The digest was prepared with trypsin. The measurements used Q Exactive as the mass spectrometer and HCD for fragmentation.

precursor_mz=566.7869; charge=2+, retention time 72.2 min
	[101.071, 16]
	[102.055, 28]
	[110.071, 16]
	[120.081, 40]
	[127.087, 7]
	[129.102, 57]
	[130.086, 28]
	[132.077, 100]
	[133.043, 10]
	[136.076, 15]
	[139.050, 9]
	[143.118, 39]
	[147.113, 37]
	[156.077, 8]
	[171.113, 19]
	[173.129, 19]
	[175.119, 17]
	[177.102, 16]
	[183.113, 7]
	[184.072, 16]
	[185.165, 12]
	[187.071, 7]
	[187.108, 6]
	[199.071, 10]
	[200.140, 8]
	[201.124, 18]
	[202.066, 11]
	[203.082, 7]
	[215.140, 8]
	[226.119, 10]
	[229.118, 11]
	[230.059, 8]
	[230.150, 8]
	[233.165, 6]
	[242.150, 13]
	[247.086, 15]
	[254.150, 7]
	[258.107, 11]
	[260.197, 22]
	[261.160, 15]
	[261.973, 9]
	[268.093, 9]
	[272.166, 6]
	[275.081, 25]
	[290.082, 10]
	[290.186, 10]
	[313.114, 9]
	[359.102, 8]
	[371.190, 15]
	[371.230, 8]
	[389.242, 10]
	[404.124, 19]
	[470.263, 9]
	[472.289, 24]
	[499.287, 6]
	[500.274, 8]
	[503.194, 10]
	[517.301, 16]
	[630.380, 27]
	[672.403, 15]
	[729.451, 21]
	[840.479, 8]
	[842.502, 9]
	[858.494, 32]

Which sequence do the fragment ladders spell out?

The precursor at m/z 566.7869 with charge 2+ has a neutral mass of 1131.559 Da.

y-ion ladder, read starting at the C-terminus, from H2O plus a proton (19.018):
y1 147.113: +128.095 = K
y2 260.197: +113.084 = L/I
y3 389.242: +129.045 = E
y4 517.301: +128.059 = Q
y5 630.380: +113.079 = L/I
y6 729.451: +99.071 = V
y7 858.494: +129.043 = E
From the final y ion to the whole peptide (MH+): 274.07 = a gap, perhaps C(+57.02) + N

b series from the N-terminal end, starting value H+ (1.007):
b2 275.081: +274.074 = a gap, perhaps C(+57.02) + N
b3 404.124: +129.043 = E
b4 503.194: +99.070 = V

Partial sequence: [274.074]EVLQELK. Any L could be I.

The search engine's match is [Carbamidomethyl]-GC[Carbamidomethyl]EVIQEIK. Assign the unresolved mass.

274.074 Da is [Carbamidomethyl]-GC[Carbamidomethyl], whose residues add up to 274.074.
Total: 1131.559 Da calculated, 1131.559 Da from the precursor.

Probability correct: 90%
Peak labels:
  101.07 Q immonium
  102.06 E immonium
  129.10 y1-H2O
  130.09 y1-NH3
  133.04 C(cam) immonium
  147.11 y1
  247.09 a2
  260.20 y2
  275.08 b2
  371.19 int. IQE
  371.23 y3-H2O
  389.24 y3
  404.12 b3
  470.26 int. EVIQ
  499.29 y4-H2O
  500.27 y4-NH3
  503.19 b4
  517.30 y4
  630.38 y5
  729.45 y6
  840.48 y7-H2O
  858.49 y7